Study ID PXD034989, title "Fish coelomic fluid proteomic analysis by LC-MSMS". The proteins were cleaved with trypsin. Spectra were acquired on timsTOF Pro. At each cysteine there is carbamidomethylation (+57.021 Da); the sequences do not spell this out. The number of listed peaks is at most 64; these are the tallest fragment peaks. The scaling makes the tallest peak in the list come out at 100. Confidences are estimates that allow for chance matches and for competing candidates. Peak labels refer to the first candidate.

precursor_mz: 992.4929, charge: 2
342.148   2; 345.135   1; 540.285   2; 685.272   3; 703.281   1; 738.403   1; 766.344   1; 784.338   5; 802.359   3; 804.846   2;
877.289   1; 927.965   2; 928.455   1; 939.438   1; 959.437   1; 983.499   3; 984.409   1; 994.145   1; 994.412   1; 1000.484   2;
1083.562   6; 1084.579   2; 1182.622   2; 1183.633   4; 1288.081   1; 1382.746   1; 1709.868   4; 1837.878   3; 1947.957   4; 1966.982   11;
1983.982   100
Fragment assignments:
685.272,b6-18
703.281,b6
784.338,b7-18
802.359,b7
927.965,y16(2+)
983.499,parent-18(2+)
1000.484,b9
1083.562,y9
1182.622,y10
1382.746,y12
1709.868,y15-17
1837.878,b16
1983.982,parent
What it could be:
- EQTDQTVVVEDTIIHEK (0.90)
Modified residues: none
Formula: C84H138N22O33
Calculated mass: 1982.9797 Da
Error: -4.2 ppm
Bond coverage: 7 of 16
Observed mass: 1982.971 Da